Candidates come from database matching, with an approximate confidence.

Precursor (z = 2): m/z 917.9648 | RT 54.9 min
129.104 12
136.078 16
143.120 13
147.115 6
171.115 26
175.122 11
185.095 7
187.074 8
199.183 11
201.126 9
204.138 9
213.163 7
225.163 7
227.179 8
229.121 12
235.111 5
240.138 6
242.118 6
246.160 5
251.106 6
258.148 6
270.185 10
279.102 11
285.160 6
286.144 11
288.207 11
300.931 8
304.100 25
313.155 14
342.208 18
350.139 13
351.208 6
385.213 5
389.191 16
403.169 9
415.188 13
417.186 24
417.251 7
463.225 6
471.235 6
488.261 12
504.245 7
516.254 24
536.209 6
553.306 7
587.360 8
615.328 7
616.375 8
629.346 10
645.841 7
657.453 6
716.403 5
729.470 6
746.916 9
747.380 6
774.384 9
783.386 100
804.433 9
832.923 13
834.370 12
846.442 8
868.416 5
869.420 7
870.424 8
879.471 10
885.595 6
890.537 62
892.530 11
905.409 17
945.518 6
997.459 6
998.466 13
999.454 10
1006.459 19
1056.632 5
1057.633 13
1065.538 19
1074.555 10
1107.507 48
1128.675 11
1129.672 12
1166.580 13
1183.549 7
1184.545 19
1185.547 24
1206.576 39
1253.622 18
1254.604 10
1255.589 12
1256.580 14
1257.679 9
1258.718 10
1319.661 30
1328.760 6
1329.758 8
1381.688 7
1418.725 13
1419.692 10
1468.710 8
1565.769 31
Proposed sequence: GMDIVIVTTANTDEEAR
Posterior probability: 90%
Modified residues: none
Precursor error: +20.3 ppm
Matched intensity: 24%
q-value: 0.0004
Measured neutral mass: 1833.915 Da
Order not fixed by the main ion series: G1-D3, N11-D13
Annotation:
1107.507 → y10
1206.576 → y11
1319.661 → y12
304.100 → b3
417.186 → b4
516.254 → b5
1006.459 → y9
905.409 → y8
389.191 → a4
1418.725 → y13
488.261 → a5
834.370 → y7
175.122 → y1
629.346 → b6
504.245 → y4
246.160 → y2
Probable co-eluting peptide: ADIDYAWEEADTTFGK (2+, m/z 916.42): y1 147.115, b2 187.074, y2 204.138, y3 351.208, b4 415.188, y5 553.306, y8 868.416, y9 997.459, y10 1183.549

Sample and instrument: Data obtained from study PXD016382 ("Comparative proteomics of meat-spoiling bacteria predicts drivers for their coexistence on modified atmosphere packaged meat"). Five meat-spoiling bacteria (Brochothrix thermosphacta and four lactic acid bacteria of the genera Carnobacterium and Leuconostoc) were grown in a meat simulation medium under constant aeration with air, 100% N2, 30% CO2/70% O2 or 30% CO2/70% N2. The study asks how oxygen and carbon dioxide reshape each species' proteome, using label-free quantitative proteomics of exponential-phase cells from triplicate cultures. enzyme=trypsin. For these measurements the instrument was Q Exactive HF-X and fragmentation was done by HCD.